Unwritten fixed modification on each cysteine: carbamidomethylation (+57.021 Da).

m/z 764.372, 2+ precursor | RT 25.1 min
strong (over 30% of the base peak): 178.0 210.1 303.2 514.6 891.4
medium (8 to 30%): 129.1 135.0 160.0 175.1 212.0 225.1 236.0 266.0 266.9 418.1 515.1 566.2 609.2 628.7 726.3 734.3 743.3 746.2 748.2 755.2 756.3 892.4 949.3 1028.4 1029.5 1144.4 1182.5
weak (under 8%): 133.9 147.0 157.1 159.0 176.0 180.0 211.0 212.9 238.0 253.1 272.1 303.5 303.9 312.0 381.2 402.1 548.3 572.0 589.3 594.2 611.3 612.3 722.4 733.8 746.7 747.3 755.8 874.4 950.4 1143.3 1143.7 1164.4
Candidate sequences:
1. [Carbamyl]-LDLDHKSEEDKR, likely
Fragment matches:
* 175.1 = y1
* 303.2 = y2
* 418.1 = y3
* 891.4 = y7
* 1028.4 = y8
* 514.6 = y8++
* 1143.3 = y9
* 628.7 = y10++
* 272.1 = b2
* 746.2 = y6-NH3
* 874.4 = y7-NH3
* 748.2 = b6-NH3
* 129.1 = a1
* 609.2 = a5
* 755.2 = parent-H2O++
* 756.3 = parent-NH3++
* 892.4 = y7 iso1
* 1029.5 = y8 iso1

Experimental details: The sample was digested using trypsin. Dissociation method: HCD. Fragment tolerance: 0.5 m/z.